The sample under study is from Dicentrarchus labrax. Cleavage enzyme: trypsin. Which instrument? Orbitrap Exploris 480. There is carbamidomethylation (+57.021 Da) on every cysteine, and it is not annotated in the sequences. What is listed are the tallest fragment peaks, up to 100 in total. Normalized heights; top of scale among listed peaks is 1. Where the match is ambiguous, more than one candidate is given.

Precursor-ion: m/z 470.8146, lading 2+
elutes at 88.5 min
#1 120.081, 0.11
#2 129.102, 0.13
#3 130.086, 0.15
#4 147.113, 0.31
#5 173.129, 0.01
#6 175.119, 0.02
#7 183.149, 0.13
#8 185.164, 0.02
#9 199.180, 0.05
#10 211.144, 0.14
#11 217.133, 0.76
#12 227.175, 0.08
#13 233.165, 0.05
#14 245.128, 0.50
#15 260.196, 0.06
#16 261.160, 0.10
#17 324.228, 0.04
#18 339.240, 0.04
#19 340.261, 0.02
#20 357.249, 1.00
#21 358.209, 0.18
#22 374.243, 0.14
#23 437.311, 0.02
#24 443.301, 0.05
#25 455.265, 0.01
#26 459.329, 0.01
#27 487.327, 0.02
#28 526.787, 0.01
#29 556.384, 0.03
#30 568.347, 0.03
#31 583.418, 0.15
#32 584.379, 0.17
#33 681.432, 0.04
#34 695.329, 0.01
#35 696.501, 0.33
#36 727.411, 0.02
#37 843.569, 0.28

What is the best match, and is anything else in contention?
PFIIIPIK
Estimated confidence: 99%

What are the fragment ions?
120.08 is immonium F | 129.10 is y1-H2O | 130.09 is y1-NH3 | 147.11 is y1 | 183.15 is internal-IP-CO | 199.18 is internal-II-CO | 211.14 is internal-IP | 217.13 is a2 | 227.18 is internal-II | 233.17 is internal-FI-CO | 245.13 is b2 | 260.20 is y2 | 261.16 is internal-FI | 324.23 is internal-IIP | 339.24 is y3-H2O | 340.26 is internal-III | 357.25 is y3 | 358.21 is b3 | 374.24 is internal-FII | 437.31 is internal-IIIP | 487.33 is internal-FIII | 556.38 is a5 | 583.42 is y5 | 584.38 is b5 | 681.43 is b6 | 696.50 is y6 | 843.57 is y7

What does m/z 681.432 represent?
The ion observed at m/z 681.432 is b6. It represents the first 6 residues (PFIIIP), charge 1+.

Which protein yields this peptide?
Complement component c3-1 (C3, F8R8R0), residues 887 to 894.

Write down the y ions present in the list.
y1, y2, y3, y5, y6 and y7.